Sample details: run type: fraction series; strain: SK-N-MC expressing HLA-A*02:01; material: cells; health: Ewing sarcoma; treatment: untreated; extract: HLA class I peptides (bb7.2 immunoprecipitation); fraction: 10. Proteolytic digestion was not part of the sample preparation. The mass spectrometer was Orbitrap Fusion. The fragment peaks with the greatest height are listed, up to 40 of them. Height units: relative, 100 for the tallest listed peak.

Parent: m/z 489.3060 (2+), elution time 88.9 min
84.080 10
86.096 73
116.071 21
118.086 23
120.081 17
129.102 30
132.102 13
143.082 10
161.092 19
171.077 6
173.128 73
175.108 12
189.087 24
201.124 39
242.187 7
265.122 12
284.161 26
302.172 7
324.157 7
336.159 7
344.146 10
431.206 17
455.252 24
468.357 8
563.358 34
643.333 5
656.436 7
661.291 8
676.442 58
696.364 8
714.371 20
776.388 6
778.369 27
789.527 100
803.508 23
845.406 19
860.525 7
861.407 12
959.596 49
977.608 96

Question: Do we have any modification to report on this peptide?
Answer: Negative.

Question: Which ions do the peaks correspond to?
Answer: 789.527 y7, 977.608 p, 86.096 imm L/I, 676.442 y6, 563.358 y5, 284.161 b3-18, 189.087 b2, 803.508 b7, 118.086 y1, 161.092 a2, 120.081 imm F, 175.108 y2, 84.080 imm K-17, 468.357 internal LIKL, 302.172 b3, 242.187 internal IK, 656.436 b6, 860.525 b8, 171.077 b2-18

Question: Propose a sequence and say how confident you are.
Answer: STLIKLFGV
ID confidence: 99%
Likely also present: SILDDVAM(ox)V (2+, m/z 489.75): 201.124 b2, 265.122 y2, 336.159 y3, 643.333 b6, 714.371 b7, 778.369 y7, 861.407 b8